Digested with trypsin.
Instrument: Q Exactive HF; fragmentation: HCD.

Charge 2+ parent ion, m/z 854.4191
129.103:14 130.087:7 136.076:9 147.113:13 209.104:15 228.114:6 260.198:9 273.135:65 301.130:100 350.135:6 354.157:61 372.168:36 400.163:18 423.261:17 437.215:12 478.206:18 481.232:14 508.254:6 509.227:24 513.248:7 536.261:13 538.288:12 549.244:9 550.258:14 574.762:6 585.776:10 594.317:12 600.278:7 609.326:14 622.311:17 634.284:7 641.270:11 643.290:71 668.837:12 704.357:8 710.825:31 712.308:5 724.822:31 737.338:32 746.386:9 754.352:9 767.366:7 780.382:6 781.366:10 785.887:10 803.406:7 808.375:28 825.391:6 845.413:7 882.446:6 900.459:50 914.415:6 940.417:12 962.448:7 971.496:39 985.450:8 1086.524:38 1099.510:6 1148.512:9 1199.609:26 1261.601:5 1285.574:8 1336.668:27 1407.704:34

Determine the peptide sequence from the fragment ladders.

With a charge of 2+, the precursor at m/z 854.4191 amounts to 1706.824 Da as a neutral molecule.

y series, read from the C-terminus, starting from water plus a proton (19.018):
y1 147.113: +128.095 = K
y2 260.198: +113.085 = L/I
y3 423.261: +163.063 = Y
y4 538.288: +115.027 = D
y5 609.326: +71.038 = A
y6 746.386: +137.060 = H
y7 803.406: +57.020 = G
y8 900.459: +97.053 = P
y9 971.496: +71.037 = A
y10 1086.524: +115.028 = D
y11 1199.609: +113.085 = L/I
y12 1336.668: +137.059 = H
y13 1407.704: +71.036 = A
Interval from the last y ion to the full peptide (MH+): 300.13 = possibly H + Y, or N + W

b ladder from the N-terminus, baseline proton = 1.007:
b2 301.130: +300.123 = possibly H + Y, or N + W
b3 372.168: +71.038 = A
b4 509.227: +137.059 = H
b5 622.311: +113.084 = L/I
b6 737.338: +115.027 = D
b7 808.375: +71.037 = A
b9 962.448: +154.073 = possibly G + P
b10 1099.510: +137.062 = H
b 1285.574: +186.064 = possibly W, or A + D, or E + G
Interval from the last b ion to the full peptide (MH+ less H2O): 404.25 = a gap, not read here

These steps get as far as <300.123>AHLDAPGHADYLK, leaving the gaps open. Mass does not tell L from I, so L stands for either.

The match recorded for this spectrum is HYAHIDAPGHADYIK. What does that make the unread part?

The gap of 300.123 is HY, calculated 300.122.
Its calculated mass is 1706.817 Da, and the precursor gives 1706.824.

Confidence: firm
Fragment ions: y1-H2O 129.103; y1-NH3 130.087; immonium Y 136.076; y1 147.113; internal-AH 209.104; y2 260.198; a2 273.135; b2 301.130; internal-ADY 350.135; b3-H2O 354.157; b3 372.168; y3 423.261; internal-AHID 437.215; internal-PGHAD 478.206; a4 481.232; b4 509.227; y4 538.288; b10^2+ 550.258; b11^2+ 585.776; a5 594.317; y5 609.326; b5 622.311; b12-H2O^2+ 634.284; internal-PGHADY 641.270; b12^2+ 643.290; y12^2+ 668.837; y13^2+ 704.357; b13^2+ 724.822; b6 737.338; y6 746.386; a7 780.382; b14^2+ 781.366; y14^2+ 785.887; y7 803.406; b7 808.375; precursor-H2O^2+ 845.413; y8-H2O 882.446; y8 900.459; b9 962.448; y9 971.496; y10 1086.524; b10 1099.510; y11 1199.609; b12 1285.574; y12 1336.668; y13 1407.704